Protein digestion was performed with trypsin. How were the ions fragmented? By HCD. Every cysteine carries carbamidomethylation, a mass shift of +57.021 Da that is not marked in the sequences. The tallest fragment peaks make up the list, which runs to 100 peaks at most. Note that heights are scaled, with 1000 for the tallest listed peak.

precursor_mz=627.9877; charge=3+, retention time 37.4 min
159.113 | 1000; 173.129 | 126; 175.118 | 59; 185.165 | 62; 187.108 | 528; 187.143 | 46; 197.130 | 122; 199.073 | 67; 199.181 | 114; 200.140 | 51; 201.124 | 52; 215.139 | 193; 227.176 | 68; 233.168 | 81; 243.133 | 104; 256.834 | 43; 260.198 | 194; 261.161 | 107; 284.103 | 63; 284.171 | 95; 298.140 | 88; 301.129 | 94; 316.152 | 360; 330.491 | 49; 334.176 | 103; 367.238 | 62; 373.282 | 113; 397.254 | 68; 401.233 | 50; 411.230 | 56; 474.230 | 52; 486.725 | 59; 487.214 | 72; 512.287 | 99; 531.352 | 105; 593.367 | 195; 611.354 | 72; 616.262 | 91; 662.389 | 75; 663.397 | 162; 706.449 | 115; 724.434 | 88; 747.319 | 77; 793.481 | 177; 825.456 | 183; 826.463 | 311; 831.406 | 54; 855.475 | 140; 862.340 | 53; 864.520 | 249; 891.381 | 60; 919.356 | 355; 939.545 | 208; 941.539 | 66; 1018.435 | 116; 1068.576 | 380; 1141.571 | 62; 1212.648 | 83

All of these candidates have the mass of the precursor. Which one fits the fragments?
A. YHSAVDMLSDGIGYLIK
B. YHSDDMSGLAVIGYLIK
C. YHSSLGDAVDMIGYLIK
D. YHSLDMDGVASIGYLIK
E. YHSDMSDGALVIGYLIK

D fits best.

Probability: 0.99
What each peak is: y2 +IK at 260.198, y3 +L at 373.282, y3^2 at 187.143, y5 +GY at 593.367, y6 +I at 706.449, y7 +S at 793.481, y8 +A at 864.520, b2 +YH at 301.129, b6 at 747.319, b7 +D at 862.340, b8 +G at 919.356, b9 +V at 1018.435, internal-IGY at 334.176
Further peaks fit a co-eluting peptide: ESVLLETQQMLVDIHK, 3+, precursor 628.34. Ions: y2 at 284.171, b3 at 316.152, y3 at 397.254, y4 at 512.287, y5 at 611.354, y6 at 724.434, y7 at 855.475, y10 at 1212.648